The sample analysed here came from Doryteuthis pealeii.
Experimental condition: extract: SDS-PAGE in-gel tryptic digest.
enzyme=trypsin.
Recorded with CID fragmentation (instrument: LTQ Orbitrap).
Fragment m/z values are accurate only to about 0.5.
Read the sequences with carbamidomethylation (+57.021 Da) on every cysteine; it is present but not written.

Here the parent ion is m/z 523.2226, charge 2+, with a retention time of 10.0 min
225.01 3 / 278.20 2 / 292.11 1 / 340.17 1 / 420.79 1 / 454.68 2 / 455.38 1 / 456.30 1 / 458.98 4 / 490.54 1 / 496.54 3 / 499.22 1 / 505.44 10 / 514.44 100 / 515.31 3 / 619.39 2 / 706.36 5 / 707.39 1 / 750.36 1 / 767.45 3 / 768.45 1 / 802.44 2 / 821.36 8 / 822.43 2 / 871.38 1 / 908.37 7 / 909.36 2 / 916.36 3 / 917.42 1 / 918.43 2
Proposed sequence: HSDSYGSHR - 99%
Molecular formula: C42H60N16O16
Share of listed intensity explained: 71%
Bond coverage: 3 of 8
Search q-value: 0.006
Measured neutral mass: 1044.431 Da
Interpreted peaks: p-H2O²⁺ (514.44) | y7 (821.36) | y8 (908.37) | b2 (225.01) | y7+i (822.43) | y8²⁺ (454.68) | y8+i (909.36) | b8 (871.38)